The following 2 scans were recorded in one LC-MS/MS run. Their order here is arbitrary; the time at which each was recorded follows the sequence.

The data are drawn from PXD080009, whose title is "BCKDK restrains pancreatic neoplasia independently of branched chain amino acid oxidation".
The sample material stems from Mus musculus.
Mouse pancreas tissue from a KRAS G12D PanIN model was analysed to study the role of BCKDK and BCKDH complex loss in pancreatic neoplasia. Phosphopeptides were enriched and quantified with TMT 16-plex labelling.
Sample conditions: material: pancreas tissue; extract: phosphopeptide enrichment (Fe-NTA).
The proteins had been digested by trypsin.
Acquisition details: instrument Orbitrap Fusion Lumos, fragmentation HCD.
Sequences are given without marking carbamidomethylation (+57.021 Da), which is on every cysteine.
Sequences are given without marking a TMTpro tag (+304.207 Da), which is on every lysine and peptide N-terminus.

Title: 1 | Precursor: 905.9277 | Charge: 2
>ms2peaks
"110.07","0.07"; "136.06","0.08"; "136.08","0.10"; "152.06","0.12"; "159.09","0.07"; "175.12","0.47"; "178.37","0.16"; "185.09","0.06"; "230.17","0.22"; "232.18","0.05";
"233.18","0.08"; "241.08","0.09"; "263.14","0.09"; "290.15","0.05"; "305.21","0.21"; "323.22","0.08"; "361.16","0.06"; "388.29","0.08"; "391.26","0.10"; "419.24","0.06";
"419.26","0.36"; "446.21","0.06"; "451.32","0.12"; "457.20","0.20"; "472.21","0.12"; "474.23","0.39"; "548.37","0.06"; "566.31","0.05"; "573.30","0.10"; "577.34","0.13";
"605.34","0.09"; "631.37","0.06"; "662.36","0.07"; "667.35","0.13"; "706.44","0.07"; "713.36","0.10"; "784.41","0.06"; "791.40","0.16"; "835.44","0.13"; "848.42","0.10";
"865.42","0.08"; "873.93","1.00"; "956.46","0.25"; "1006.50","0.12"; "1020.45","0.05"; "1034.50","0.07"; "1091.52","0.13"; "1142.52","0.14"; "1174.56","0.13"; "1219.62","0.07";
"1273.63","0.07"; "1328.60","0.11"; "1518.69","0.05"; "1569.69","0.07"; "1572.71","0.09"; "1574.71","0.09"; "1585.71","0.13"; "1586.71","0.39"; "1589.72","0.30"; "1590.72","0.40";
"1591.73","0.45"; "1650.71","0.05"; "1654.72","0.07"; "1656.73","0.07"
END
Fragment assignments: {"y1 +R": 175.12, "y2 +D": 290.15, "y4 +PS": 474.23, "y5 +V": 573.30, "y9": 1020.45, "b1 +N": 419.26, "b2 +W": 605.34, "b3 +G": 662.36, "b4 +E": 791.40, "b5 +G": 848.42, "b6 +W": 1034.50, "b7 +G": 1091.52, "y4-NH3": 457.20, "y7-CH4SO": 713.36, "y9-CH4SO": 956.46, "y11-CH4SO": 1142.52, "y12-CH4SO": 1328.60, "b8-CH4SO": 1174.56, "b9-CH4SO": 1273.63, "a1": 391.26, "a2": 577.34, "a6": 1006.50, "precursor-CH4SO++": 873.93, "Imm-W": 159.09, "whole tag": 305.21}
Candidate sequences: {"NWGEGWGM[+15.9949]VPSDR": "99%"}
RT: 100.5 min

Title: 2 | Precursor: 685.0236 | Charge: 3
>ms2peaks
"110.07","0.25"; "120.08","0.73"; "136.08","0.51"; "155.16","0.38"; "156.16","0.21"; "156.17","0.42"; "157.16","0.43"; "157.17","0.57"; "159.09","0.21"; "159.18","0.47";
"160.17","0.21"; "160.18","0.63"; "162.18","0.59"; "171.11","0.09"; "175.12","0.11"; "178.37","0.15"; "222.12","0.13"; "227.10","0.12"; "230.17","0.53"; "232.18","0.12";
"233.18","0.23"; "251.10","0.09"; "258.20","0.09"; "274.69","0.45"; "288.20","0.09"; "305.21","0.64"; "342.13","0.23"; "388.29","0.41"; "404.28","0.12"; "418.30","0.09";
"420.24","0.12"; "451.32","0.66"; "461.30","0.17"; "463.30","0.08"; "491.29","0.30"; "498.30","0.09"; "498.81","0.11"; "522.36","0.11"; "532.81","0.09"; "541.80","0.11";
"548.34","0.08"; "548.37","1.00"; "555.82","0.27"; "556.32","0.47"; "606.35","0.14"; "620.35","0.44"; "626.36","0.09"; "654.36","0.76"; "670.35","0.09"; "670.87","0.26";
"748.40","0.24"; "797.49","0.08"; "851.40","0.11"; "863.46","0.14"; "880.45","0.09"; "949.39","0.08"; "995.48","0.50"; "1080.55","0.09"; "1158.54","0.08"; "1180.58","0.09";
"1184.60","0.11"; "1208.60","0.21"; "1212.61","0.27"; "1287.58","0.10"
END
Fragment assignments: {"y1 +K": 451.32, "y2 +P": 548.37, "y2++": 274.69, "b1 +W": 491.29, "b2 +Y": 654.36, "b4 +PE": 880.45, "b5 +D": 995.48, "b6 +Y": 1158.54, "b7 +E": 1287.58, "a1": 463.30, "a2": 626.36, "internal PED": 342.13, "Imm-F": 120.08, "Imm-Y": 136.08, "Imm-W": 159.09, "whole tag": 305.21}
Candidate sequences: {"WYPEDYEFAPK": "99%"}
RT: 126.4 min